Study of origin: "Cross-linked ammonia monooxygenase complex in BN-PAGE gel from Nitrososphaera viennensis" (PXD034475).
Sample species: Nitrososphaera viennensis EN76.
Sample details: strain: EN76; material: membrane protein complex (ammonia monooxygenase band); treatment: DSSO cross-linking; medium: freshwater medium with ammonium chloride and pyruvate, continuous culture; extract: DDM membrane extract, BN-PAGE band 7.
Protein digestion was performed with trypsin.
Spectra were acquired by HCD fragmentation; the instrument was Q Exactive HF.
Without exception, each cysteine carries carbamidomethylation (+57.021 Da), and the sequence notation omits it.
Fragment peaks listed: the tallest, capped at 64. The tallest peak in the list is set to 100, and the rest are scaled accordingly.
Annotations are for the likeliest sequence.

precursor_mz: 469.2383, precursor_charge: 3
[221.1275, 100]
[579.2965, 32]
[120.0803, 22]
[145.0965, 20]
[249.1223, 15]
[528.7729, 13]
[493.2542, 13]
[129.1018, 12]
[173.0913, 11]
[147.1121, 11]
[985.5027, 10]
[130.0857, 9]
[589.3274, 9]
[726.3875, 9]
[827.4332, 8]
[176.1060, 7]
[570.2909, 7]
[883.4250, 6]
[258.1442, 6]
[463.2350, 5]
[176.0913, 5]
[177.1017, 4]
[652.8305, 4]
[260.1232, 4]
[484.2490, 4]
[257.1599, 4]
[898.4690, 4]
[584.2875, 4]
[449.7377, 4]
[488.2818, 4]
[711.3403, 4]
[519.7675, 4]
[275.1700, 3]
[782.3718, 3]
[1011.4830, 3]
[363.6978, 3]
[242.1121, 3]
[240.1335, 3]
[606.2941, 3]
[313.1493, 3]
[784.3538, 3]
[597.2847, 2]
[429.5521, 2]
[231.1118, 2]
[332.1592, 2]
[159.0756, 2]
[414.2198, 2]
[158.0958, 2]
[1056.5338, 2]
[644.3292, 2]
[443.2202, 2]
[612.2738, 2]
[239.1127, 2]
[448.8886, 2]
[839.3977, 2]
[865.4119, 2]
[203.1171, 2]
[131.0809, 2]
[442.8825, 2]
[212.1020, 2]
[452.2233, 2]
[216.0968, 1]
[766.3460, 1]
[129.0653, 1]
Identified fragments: y1 +K (147.1121), y2 +Q (275.1700), y4 +NV (488.2818), y5 +T (589.3274), y6 +H (726.3875), y6^2+ (363.6978), y7 +T (827.4332), y7^2+ (414.2198), y8 +A (898.4690), y8^2+ (449.7377), y9 +S (985.5027), y9^2+ (493.2542), y10 +A (1056.5338), y10^2+ (528.7729), y11^2+ +T (579.2965), y12^2+ +F (652.8305), b2 +TF (249.1223), y1-H2O (129.1018), y1-NH3 (130.0857), y2-H2O (257.1599), y2-NH3 (258.1442), y9-H2O^2+ (484.2490), y10-H2O^2+ (519.7675), y11-H2O^2+ (570.2909), b2-H2O (231.1118), b3-H2O (332.1592), a2 (221.1275), precursor-H2O^3+ (463.2350), AS-CO internal (131.0809), TA-CO internal (145.0965), AS internal (159.0756), TA internal (173.0913), TN internal (216.0968), TH internal (239.1127), TAS-H2O internal (242.1121), TAS internal (260.1232), TNVQ internal (443.2202), HTNV internal (452.2233), imm(F) (120.0803)
Matches:
- TFTASATHTNVQK 99%
Modified residues: none; Theoretical neutral mass: 1404.6997 Da; Share of listed intensity explained: 84%; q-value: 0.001; Protein: Uncharacterized protein (NVIE_000970, A0A060HF89); Species: Nitrososphaera viennensis; Neutral mass: 1404.693 Da; Order not fixed by the main ion series: N10-V11